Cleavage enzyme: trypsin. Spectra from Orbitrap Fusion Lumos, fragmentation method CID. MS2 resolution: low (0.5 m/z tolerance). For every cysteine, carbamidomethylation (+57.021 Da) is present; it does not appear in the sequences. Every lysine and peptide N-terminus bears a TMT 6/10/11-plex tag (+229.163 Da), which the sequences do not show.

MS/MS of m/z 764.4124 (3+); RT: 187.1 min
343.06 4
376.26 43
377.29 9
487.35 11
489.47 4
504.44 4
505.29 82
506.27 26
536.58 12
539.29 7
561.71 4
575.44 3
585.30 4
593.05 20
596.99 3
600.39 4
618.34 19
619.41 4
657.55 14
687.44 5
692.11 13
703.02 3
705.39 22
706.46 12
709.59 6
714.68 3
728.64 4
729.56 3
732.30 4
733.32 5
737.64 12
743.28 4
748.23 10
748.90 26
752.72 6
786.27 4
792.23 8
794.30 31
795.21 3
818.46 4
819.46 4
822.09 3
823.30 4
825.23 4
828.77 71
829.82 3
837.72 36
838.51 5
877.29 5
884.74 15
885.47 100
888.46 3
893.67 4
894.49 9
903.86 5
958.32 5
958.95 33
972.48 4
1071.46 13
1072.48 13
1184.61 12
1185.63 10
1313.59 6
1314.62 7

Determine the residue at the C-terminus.
Lysine (K).

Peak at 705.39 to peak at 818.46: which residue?
The peaks are 113.07 apart, matching leucine or isoleucine (L/I) with residue mass 113.08.

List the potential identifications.
EGALGEADVIECLSLEK (almost certain)

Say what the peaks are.
y2 at 505.29, y1 at 376.26, b14++ at 837.72, b16++ at 958.95, b13++ at 794.30, y2 M+1 at 506.27, y4 at 705.39, b10++ at 593.05, y3 at 618.34, b11++ at 657.55, b9 at 1071.46, b9++ at 536.58, y4 M+1 at 706.46, b10 at 1184.61, b12++ at 737.64, b10 M+1 at 1185.63, y1 M+1 at 377.29, b11 at 1313.59, y4-H2O at 687.44, b8 at 972.48, y3 M+1 at 619.41, y5 at 818.46, b6 at 786.27